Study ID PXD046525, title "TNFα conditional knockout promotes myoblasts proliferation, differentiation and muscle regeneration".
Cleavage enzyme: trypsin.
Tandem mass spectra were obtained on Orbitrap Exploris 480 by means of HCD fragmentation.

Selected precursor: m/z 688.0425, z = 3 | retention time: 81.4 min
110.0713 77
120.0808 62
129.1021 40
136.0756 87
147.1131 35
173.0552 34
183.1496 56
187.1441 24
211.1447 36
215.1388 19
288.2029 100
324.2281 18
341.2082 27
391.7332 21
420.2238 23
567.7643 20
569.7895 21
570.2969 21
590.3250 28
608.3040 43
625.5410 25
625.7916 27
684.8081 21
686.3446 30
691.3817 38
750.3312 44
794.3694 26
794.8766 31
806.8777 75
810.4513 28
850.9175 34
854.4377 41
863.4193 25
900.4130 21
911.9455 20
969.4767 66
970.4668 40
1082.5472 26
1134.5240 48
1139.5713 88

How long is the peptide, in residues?
The peptide has 18 residues.

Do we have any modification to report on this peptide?
Yes, it has carbamidomethylation on C2.

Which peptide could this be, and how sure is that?
PC(cam)KPLLTLGLDYTGISWK [99%]

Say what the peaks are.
{"129.1021": "y1-H2O", "136.0756": "imm Y", "147.1131": "y1", "324.2281": "PLL internal", "420.2238": "y3", "570.2969": "y10++", "590.3250": "y5", "691.3817": "y6", "810.4513": "b7", "854.4377": "y7", "969.4767": "y8", "1082.5472": "y9", "1139.5713": "y10"}

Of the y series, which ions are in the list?
y1, y3, y5, y6, y7, y8, y9 and y10.

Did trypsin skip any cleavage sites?
No site was missed.